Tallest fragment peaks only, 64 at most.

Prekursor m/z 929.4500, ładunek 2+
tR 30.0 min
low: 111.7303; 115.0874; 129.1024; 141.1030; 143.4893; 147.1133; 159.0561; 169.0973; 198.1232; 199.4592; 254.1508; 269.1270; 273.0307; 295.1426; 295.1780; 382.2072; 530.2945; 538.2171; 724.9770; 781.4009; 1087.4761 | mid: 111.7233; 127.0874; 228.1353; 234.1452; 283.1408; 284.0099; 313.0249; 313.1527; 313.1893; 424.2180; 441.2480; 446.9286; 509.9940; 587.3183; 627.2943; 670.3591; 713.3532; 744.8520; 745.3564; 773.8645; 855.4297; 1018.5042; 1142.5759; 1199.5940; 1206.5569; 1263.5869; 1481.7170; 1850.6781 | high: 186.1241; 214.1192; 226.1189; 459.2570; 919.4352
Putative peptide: NVVGPQGGMVGQM[Oxidation]GAPQSK - 99%
Mods: oxidation on M13 | Error: -1.0 ppm | Share of listed intensity explained: 71% | Taxon: Homo sapiens | Precursor neutral mass: 1856.885 Da | Order not fixed by the main ion series: N1-V2, P5-Q6, G8-M9, G11-M13, P16-Q17
What each peak is: 129.1024: y1-H2O+; 141.1030: AP-CO internal; 147.1133: y1+; 169.0973: AP internal; 186.1241: a2+; 198.1232: PQ-CO internal; 214.1192: b2+; 226.1189: PQ internal; 234.1452: y2+; 254.1508: VGP internal; 283.1408: GPQ internal; 295.1426: PQS-H2O internal; 295.1780: b3-H2O+; 313.1527: PQS internal; 313.1893: b3+; 382.2072: VGPQ internal; 441.2480: y4-H2O+; 459.2570: y4+; 530.2945: y5+; 587.3183: y6+; 744.8520: y15++; 855.4297: y9-CH4SO+; 919.4352: y9+; 1018.5042: y10+; 1199.5940: y13-CH4SO+; 1206.5569: y12+; 1263.5869: y13+; 1481.7170: y16-CH4SO+

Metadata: The sample was prepared from Homo sapiens. Fragmentation method: HCD.